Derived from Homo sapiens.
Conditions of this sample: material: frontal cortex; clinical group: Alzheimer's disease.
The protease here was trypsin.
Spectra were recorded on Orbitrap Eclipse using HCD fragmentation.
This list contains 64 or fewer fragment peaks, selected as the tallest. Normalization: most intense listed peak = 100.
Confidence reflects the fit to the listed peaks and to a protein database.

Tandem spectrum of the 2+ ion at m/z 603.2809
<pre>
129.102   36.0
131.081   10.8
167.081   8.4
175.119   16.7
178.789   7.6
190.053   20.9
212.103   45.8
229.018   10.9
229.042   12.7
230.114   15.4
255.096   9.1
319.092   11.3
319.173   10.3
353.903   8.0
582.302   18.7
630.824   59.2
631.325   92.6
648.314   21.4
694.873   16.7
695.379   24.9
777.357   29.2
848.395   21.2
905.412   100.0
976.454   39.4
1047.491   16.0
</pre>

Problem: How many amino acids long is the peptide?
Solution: 12 amino acid residues.

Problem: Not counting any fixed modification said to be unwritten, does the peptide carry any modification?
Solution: Yes. The peptide carries the following: carbamidomethylation on C8.

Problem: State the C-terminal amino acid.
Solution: Arginine, i.e. R.

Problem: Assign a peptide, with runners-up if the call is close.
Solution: ASAAGAEC(cam)ELAR
Posterior probability: 99%
Could also be: nothing close

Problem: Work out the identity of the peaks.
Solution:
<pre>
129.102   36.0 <?>
131.081   10.8 <a2>
167.081   8.4 <?>
175.119   16.7 <y1>
178.789   7.6 <?>
190.053   20.9 <?>
212.103   45.8 <b3-H2O>
229.018   10.9 <?>
229.042   12.7 <?>
230.114   15.4 <b3>
255.096   9.1 <?>
319.092   11.3 <?>
319.173   10.3 <?>
353.903   8.0 <?>
582.302   18.7 <?>
630.824   59.2 <?>
631.325   92.6 <?>
648.314   21.4 <y5>
694.873   16.7 <?>
695.379   24.9 <?>
777.357   29.2 <y6>
848.395   21.2 <y7>
905.412   100.0 <y8>
976.454   39.4 <y9>
1047.491   16.0 <y10>
</pre>

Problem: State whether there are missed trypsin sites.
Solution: None.

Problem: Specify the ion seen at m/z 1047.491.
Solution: Peak at m/z 1047.491, assigned y10: the last 10 residues (AAGAECELAR), charge 1+.

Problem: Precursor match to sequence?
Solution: The m/z should be 603.2826 in theory, so the error is -2.8 ppm.

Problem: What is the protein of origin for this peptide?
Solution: RING finger protein unkempt homolog (UNK, Q9C0B0), residues 689 to 700.